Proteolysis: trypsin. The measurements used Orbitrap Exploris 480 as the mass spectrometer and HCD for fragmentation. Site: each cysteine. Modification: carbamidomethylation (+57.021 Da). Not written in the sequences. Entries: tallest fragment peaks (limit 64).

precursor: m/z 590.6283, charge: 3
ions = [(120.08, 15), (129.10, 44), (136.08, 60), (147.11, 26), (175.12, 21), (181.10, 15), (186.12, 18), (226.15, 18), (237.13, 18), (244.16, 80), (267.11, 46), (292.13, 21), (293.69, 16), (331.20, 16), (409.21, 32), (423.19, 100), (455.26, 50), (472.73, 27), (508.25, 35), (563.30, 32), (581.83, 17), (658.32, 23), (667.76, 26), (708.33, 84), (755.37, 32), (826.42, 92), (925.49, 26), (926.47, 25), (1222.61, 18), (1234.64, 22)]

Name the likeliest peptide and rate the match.
HELDVNHVAWNPNPK, near certain

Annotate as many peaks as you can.
y_1 +K 147.11; y_2 +P 244.16; y_4 +PN 455.26; y_6 +WN 755.37; y_7 +A 826.42; y_8 +V 925.49; b_2 +HE 267.11; b_6 708.33; b_7++ +H 423.19; b_8++ +V 472.73; b_9++ +A 508.25; b_11++ +WN 658.32; y_1-H2O 129.10; y_2-H2O 226.15; HV internal 237.13

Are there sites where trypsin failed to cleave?
Missed cleavages: none.

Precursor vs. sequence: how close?
The theoretical value, m/z 590.6288, yields a relative error of -0.8 ppm.

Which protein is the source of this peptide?
Probable cytosolic iron-sulfur protein assembly protein CIAO1 homolog (Y18D10A.9, Q9XW12), residues 302 to 316.

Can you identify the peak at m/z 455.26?
The m/z 455.26 peak is y_4, meaning the last 4 residues (PNPK), charge 1+.